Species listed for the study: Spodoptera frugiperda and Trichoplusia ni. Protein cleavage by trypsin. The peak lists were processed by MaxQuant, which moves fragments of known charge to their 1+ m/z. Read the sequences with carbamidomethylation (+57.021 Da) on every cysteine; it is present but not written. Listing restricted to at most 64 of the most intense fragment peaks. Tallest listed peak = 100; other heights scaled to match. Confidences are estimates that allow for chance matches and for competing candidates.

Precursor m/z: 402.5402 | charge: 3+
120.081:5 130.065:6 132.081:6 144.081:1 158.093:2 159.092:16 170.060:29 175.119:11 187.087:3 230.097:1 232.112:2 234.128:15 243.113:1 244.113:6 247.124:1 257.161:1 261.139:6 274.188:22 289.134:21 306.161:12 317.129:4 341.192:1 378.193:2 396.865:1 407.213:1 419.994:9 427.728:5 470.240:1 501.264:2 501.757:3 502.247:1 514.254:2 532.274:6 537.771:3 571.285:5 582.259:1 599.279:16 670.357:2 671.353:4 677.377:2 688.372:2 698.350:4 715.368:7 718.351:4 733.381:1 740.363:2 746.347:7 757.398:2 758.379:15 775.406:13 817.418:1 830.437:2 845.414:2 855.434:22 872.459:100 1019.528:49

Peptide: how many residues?
A total of 9 residues.

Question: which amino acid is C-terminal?
Arginine (R)

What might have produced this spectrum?
* WFPSREEVR - almost certain

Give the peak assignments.
175.119 y1
274.188 y2
532.274 y4
688.372 y5
775.406 y6
872.459 y7
1019.528 y8
158.093 y1-17
257.161 y2-17
670.357 y5-18
671.353 y5-17
757.398 y6-18
758.379 y6-17
855.434 y7-17
427.728 y7-18^2
501.264 y8-18^2
501.757 y8-17^2
306.161 a2
396.865 parent-17^3
341.192 internal-PSR
470.240 internal-PSRE
599.279 internal-PSREE
698.350 internal-PSREEV
120.081 imm(F)
159.092 imm(W)

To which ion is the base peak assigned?
The peak at m/z 872.459 is the ion y7, which here means the last 7 residues (PSREEVR), charge 1+.

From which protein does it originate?
Uncharacterized protein LOC113495595 isoform X1 (LOC113495595, A0A7E5VPD6, Trichoplusia ni), residues 202 to 210.

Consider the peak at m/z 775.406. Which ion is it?
m/z 775.406 represents y6, namely the last 6 residues (SREEVR), charge 1+.